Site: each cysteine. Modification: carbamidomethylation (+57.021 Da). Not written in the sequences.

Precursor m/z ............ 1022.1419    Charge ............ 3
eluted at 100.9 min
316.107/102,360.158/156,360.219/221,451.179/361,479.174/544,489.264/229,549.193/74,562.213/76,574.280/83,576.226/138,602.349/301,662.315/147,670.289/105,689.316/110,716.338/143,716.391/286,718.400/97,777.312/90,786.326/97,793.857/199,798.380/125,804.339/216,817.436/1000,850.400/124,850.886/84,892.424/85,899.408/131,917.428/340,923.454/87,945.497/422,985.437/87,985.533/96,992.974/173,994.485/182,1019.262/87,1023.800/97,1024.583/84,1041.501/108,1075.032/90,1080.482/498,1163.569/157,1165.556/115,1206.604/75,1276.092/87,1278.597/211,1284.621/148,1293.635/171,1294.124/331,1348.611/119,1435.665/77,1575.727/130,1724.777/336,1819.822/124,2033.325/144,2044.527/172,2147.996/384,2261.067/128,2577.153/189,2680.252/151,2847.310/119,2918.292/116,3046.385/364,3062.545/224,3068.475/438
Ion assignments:
mz,ion
360.219,y3
489.264,y4
602.349,y5
716.391,y6
817.436,y7
945.497,y8
1163.569,y10
1278.597,y11
1724.777,y15
992.974,y17(2+)
2147.996,y18
2261.067,y19
1293.635,y22(2+)
479.174,b4
576.226,b5
689.316,b6
804.339,b7
917.428,b8
1080.482,b9
2918.292,b25
1348.611,y12-NH3
1575.727,y14-H2O
1819.822,y16-H2O
1284.621,y22-H2O(2+)
2847.310,y24-NH3
786.326,b7-H2O
899.408,b8-H2O
451.179,a4
360.158,internal-LMD
Possible sequences:
* AEDYPIDLYFLMDLSDSMQTNLENVK - firm
Molecular formula: C135H206N30O47S2 | Calculated monoisotopic mass: 3063.4093 Da | Share of listed intensity explained: 60% | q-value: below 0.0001 | Precursor neutral mass: 3063.404 Da

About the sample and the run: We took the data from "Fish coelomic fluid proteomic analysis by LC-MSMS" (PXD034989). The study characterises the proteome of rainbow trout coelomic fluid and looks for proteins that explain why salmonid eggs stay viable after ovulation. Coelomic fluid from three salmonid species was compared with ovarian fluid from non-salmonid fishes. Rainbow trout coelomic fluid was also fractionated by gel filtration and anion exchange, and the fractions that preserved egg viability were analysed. The protease used was trypsin. The instrument in this experiment was timsTOF Pro.